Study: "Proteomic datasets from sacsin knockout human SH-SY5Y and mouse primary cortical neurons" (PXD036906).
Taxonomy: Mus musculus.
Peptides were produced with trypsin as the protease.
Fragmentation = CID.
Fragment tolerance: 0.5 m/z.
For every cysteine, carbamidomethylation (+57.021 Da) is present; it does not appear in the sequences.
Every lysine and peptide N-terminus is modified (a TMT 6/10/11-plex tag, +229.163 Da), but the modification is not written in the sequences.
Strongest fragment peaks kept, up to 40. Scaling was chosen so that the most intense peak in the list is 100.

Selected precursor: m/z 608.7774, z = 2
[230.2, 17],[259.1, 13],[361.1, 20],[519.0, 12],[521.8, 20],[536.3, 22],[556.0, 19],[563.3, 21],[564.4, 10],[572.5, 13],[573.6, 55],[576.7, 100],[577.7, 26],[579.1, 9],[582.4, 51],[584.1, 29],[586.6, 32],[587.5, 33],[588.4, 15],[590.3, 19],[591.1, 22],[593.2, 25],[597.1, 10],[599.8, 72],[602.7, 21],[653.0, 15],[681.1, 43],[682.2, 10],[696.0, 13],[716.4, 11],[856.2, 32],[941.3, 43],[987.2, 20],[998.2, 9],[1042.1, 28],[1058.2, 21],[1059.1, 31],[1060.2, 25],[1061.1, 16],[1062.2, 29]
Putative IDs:
1) MCCPYTR, probability 98%
PTMs: only the fixed ones
Calculated monoisotopic mass: 1215.5402 Da
Precursor error: +0.1 ppm
Matched intensity: 29%
Bond coverage: 5 of 6
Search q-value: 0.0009
Source protein: F-box only protein 4 (Fbxo4, Q8CHQ0)
Residues: 143-149
Taxon: Mus musculus
Measured neutral mass: 1215.540 Da
Residues whose order the peaks leave open: P4-Y5
Peak annotations:
b1+	361.1
y4+	536.3
prec-H2O++	599.8
a3+	653.0
b3+	681.1
b3+ isotope	682.2
y5+	696.0
y6+	856.2
b5+	941.3
b6+	1042.1